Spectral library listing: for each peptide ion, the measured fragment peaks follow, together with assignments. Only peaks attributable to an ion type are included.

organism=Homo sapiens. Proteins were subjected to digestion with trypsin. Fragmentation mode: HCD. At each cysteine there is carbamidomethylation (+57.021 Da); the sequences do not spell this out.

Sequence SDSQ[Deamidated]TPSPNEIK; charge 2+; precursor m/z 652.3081
129.103 22 y1-H2O
130.087 26 y1-NH3
147.114 58 y1
175.072 32 a2
189.088 17 internal SQ[Deamidated]-CO
199.073 45 internal SQ[Deamidated]-H2O
203.068 111 b2
212.104 13 internal PN
217.083 70 internal SQ[Deamidated]
260.199 90 y2
272.089 79 b3-H2O
290.100 60 b3
299.137 12 internal SPN
300.120 54 internal SQ[Deamidated]T-H2O
318.131 79 internal SQ[Deamidated]T
341.148 21 internal PNE
391.149 11 a4
401.132 78 b4-H2O
419.142 29 b4
454.233 15 internal PNEI
502.181 185 b5-H2O
520.193 113 b5
525.236 29 internal PSPNE
600.340 136 y5
638.319 35 internal PSPNEI
643.309 17 precursor-H2O²⁺
686.268 12 b7-H2O
687.371 63 y6
766.413 47 y7-H2O
784.425 999 y7
867.464 14 y8-H2O
885.473 246 y8
996.507 19 y9-H2O
1014.514 33 y9
1026.410 13 b10-H2O
1101.549 36 y10
Reliability: 0.99

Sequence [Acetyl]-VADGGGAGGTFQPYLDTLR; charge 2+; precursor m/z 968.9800
114.092 34 a1
120.081 94 F immonium
136.076 41 Y immonium
142.087 85 b1
175.119 146 y1
187.072 32 internal AD
213.123 42 b2
230.077 31 internal DGG
244.093 144 internal ADG
276.133 23 internal FQ
287.098 63 internal DGGG
288.203 86 y2
301.115 32 internal ADGG
328.150 88 b3
385.172 140 b4
389.250 288 y3
424.181 35 b5-H2O
442.192 257 b5
481.205 145 b6-H2O
489.237 25 internal PYLD
499.214 477 b6
504.277 211 y4
552.238 41 b7-H2O
570.254 183 b7
609.258 28 b8-H2O
617.363 105 y5
627.272 67 b8
767.330 36 b10-H2O
859.477 25 y7-H2O
860.460 32 y7-NH3
877.478 999 y7
987.531 28 y8-H2O
988.520 157 y8-NH3
1005.534 105 y8
1152.613 177 y9
1253.653 68 y10
1310.679 69 y11
1349.700 86 y12-H2O
1350.669 32 y12-NH3
1367.709 127 y12
Reliability: 0.90